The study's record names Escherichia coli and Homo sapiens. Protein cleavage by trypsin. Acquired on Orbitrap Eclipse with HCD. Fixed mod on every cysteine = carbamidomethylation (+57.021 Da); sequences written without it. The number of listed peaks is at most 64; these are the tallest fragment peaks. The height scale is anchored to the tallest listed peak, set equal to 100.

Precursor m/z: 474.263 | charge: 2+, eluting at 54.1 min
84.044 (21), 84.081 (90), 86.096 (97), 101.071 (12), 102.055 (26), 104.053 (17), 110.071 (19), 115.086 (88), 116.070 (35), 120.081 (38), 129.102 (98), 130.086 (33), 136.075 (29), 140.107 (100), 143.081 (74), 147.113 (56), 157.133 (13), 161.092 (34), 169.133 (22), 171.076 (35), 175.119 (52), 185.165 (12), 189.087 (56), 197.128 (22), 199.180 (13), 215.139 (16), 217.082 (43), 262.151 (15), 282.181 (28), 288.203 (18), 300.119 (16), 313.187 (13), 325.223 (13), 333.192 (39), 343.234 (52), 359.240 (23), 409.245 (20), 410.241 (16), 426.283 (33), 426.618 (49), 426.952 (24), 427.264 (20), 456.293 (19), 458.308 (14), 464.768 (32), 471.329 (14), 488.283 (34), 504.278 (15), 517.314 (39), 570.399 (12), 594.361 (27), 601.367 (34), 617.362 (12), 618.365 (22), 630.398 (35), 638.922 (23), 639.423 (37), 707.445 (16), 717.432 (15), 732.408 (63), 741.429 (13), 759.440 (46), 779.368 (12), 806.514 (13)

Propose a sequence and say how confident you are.
  STEIK(prop)WK 90%

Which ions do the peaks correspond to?
| m/z | ion |
|---|---|
| 84.04 | immonium E-18 |
| 84.08 | immonium K-17 |
| 86.10 | immonium L/I |
| 102.06 | immonium E |
| 129.10 | y1-18 |
| 130.09 | y1-17 |
| 147.11 | y1 |
| 161.09 | a2 |
| 171.08 | b2-18 |
| 189.09 | b2 |
| 300.12 | b3-18 |
| 333.19 | y2 |
| 517.31 | y3 |
| 630.40 | y4 |
| 741.43 | y5-18 |
| 759.44 | y5 |

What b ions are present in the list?
b2.

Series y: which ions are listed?
y1, y2, y3, y4 and y5.

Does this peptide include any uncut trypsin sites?
No.